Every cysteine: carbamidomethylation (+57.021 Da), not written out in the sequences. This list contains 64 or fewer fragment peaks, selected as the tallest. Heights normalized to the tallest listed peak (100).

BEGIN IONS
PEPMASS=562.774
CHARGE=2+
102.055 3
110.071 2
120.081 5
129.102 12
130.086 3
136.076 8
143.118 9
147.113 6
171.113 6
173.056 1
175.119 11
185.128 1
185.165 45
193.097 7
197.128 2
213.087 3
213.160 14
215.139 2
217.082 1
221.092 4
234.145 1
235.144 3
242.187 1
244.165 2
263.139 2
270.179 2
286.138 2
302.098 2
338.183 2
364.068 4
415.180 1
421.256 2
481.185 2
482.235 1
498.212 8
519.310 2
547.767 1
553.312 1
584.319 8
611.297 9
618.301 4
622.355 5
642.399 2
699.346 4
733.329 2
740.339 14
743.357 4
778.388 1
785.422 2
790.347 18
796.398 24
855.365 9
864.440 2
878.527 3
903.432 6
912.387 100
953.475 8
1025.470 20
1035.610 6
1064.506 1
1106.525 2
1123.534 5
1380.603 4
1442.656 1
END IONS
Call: VLGDEICYR
Estimated confidence: confident
PTMs: only the fixed ones | Chemical formula: C48H77N13O16S | Cleavages seen: 8 of 8 | Observed mass: 1123.533 Da
Annotated peaks: immonium E 102.055, immonium Y 136.076, int LG-CO 143.118, int LG 171.113, int GD 173.056, y1 175.119, a2 185.165, b2 213.160, a3 242.187, b3 270.179, int LGD 286.138, int GDE 302.098, y2 338.183, int LGDE 415.180, y3-NH3 481.185, y3 498.212, y4 611.297, y5 740.339, y6 855.365, y7 912.387, y8 1025.470

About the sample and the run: The material is from Nicotiana benthamiana. Recorded for this sample: material: leaf nuclear fractions and isolated Cajal bodies; extract: fluorescence-activated sorted nuclei and particles, crosslink reversed; method: label-free, Orbitrap Exploris 480, top20 HCD; pooled peak list. Peptides were generated by digestion with trypsin. Processing: isotope clusters collapsed and converted to charge 1; other peaks left as measured.